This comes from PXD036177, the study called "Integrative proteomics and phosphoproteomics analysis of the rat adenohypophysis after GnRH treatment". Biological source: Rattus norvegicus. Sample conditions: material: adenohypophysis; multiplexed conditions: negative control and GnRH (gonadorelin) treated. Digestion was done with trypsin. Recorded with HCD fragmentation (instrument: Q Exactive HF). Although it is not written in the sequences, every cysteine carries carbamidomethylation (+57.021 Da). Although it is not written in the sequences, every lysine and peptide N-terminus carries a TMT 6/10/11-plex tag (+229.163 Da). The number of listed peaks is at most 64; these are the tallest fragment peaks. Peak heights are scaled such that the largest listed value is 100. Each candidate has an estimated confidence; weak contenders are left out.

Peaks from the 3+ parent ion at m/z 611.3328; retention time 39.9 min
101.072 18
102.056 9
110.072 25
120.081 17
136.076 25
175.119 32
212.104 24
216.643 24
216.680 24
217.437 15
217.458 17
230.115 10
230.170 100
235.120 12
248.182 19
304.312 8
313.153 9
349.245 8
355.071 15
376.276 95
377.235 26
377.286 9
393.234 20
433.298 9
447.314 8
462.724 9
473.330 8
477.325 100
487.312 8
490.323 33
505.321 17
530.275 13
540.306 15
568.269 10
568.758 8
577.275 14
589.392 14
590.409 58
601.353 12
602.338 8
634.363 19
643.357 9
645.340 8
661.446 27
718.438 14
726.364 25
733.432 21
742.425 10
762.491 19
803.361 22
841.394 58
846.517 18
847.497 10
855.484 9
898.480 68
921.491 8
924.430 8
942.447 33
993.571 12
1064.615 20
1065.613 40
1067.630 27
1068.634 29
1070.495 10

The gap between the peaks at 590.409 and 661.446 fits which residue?
Gap 71.037: alanine (A), residue mass 71.037.

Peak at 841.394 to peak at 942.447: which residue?
Taking the difference yields 101.053, in agreement with threonine (T), residue mass 101.048.

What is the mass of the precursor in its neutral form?
That works out to 1830.977 Da: (m/z − 1.00728) × 3.

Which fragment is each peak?
y(2): 477.325
tag ion: 230.170
y(1): 376.276
y(3): 590.409
b(5): 841.394
b(6): 942.447
y(4): 661.446
b(4): 726.364
imm. Y: 136.076
b(1): 393.234
y(5): 762.491
imm. Q: 101.072
imm. F: 120.081
b(2): 540.306
b(7): 1070.495
b(6)-H2O: 924.430

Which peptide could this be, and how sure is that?
YFADDTQTALTK
Posterior probability: 0.99
Lower-ranked matches: none

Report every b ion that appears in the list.
b1, b2, b4, b5, b6 and b7.

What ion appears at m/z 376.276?
You are looking at y(1) at m/z 376.276, which corresponds to the last residue (K), charge 1+.